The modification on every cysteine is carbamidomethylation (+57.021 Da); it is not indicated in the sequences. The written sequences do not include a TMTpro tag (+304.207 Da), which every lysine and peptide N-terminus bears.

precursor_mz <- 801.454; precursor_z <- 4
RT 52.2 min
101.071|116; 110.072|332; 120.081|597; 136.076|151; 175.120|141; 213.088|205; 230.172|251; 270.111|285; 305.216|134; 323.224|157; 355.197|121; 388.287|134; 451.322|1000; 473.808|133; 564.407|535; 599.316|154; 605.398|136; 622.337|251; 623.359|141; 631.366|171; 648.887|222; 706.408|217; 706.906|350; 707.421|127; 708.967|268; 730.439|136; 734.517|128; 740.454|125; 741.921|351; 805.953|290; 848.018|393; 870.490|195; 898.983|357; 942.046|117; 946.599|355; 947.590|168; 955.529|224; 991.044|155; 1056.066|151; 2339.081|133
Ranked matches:
1. STELEKDAQEGLAEFPDGLIK 0.99
Modifications: only the fixed ones | Elemental formula: C124[13C]21H235N27[15N]6O46 | Theoretical neutral mass: 3201.7591 Da | Bonds covered: 12 of 20 | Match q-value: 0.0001 | Protein's organism: Mus musculus | Observed mass: 3201.787 Da | Residues whose order the peaks leave open: S1-E3, L4-K6, E10-G11, E14-F15, P16-D17, G18-L19
Annotated peaks: 101.071: Imm-Q, 120.081: Imm-F, 213.088: internal PD, 270.111: internal PDG, 305.216: cleaved tag, 451.322: y1, 564.407: y2, 622.337: b3, 648.887: b6(2+), 706.408: b7(2+), 706.906: b7(2+)+i, 734.517: y4, 741.921: b8(2+), 805.953: b9(2+), 898.983: b11(2+), 946.599: y6, 955.529: b12(2+), 991.044: b13(2+)

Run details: Species of origin: Mus musculus. Recorded for this sample: material: medial prefrontal cortex. Digestion was done with trypsin. Spectrometer: Orbitrap Fusion Lumos.